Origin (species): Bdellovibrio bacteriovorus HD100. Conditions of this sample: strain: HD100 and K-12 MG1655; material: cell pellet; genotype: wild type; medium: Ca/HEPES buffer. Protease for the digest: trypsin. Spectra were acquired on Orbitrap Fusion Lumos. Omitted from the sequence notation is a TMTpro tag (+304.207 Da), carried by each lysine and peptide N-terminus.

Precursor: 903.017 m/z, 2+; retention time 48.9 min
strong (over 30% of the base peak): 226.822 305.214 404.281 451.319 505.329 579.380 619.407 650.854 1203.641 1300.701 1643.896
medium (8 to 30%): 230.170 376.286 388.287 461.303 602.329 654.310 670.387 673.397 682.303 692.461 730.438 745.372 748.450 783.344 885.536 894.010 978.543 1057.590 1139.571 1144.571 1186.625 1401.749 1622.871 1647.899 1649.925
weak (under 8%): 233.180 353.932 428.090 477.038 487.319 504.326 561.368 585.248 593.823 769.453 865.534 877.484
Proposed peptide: VTPPQTEEPAK
Probability correct: 0.99
Not ruled out: nothing close
Mods: only the fixed ones | Bond coverage: 8 of 10 | Source protein: Uncharacterized protein (Bd0874, Q6MPI0) | Protein positions: 216-226 | Observed mass: 1804.019 Da | Residues whose order the peaks leave open: P4-Q5, P9-A10
Annotation: 305.214 (intact tag); 376.286 (a_1); 404.281 (b_1); 451.319 (y_1); 487.319 (b_2-H2O); 505.329 (b_2); 585.248 (int PQTEE); 602.329 (y_8++); 619.407 (y_3); 650.854 (y_9++); 682.303 (int PPQTEE); 730.438 (y_4-H2O); 748.450 (y_4); 877.484 (y_5); 894.010 (precursor-H2O++); 978.543 (y_6); 1057.590 (b_7); 1186.625 (b_8); 1203.641 (y_8); 1300.701 (y_9); 1401.749 (y_10)